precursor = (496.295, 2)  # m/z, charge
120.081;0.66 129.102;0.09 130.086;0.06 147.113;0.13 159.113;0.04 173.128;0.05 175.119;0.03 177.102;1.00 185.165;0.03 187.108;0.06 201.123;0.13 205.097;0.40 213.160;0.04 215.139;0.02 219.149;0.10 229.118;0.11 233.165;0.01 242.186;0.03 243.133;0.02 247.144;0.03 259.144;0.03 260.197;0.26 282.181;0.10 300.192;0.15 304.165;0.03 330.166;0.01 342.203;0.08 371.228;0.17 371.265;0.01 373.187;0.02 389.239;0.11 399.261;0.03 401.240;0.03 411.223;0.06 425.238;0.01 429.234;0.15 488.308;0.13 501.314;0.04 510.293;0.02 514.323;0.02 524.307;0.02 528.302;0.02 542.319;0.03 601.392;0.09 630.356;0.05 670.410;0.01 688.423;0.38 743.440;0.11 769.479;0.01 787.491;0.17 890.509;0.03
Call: GFVSLVELK, 0.99
PTMs: none
Chemical formula: C47H78N10O13
Bonds covered: 7 of 8
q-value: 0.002
Cleavage: one end was not made by the enzyme
Peak identities: a2 (177.102), Imm-F (120.081), b2 (205.097), y6 (688.423), y2 (260.197), y3-H2O (371.228), y7 (787.491), internal SLVE (429.234), internal VSL (300.192), y1 (147.113), internal SL (201.123), y4 (488.308), y3 (389.239), internal VE (229.118), internal FV-CO (219.149), internal VSL-H2O (282.181), y5 (601.392), y1-H2O (129.102), internal LVE (342.203), internal VS (187.108), y1-NH3 (130.086), internal SL-CO (173.128), internal VS-CO (159.113), internal LV (213.160), internal FV (247.144), b3 (304.165), y2-H2O (242.186), internal LV-CO (185.165), internal VSLV (399.261), internal EL-CO (215.139), internal EL (243.133), b4-H2O (373.187), y7-H2O (769.479), y6-H2O (670.410)

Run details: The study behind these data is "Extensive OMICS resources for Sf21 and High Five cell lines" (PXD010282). The study's record names Spodoptera frugiperda and Trichoplusia ni. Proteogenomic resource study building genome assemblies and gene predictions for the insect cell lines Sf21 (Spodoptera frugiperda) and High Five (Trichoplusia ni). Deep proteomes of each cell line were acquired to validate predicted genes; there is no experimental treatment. enzyme=trypsin. Multiply charged fragments may be listed at their singly charged m/z, since the data were charge-deconvoluted.